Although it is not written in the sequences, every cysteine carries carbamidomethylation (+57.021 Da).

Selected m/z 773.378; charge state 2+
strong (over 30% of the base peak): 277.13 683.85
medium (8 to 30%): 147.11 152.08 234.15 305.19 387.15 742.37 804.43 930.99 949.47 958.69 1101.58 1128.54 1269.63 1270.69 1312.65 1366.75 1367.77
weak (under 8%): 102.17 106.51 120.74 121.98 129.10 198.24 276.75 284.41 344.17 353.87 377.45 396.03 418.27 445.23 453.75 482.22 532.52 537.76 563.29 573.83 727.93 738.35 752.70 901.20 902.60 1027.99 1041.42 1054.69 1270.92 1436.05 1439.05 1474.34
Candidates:
- (ac)-HPPAPAEPSSDLASK (0.99)
Chemical formula: C67H104N18O24
Theoretical neutral mass: 1544.7471 Da
Explained intensity: 49%
Measured neutral mass: 1544.741 Da
Peaks accounted for:
ion	m/z
y1	147.11
y2	234.15
y3	305.19
y4	418.27
y13	1269.63
y14++	683.85
b2	277.13
b4	445.23
y1-H2O	129.10
a1	152.08
int(PSSD)	387.15

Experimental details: Organism(s): Homo sapiens. enzyme=trypsin. Spectra were acquired by HCD fragmentation.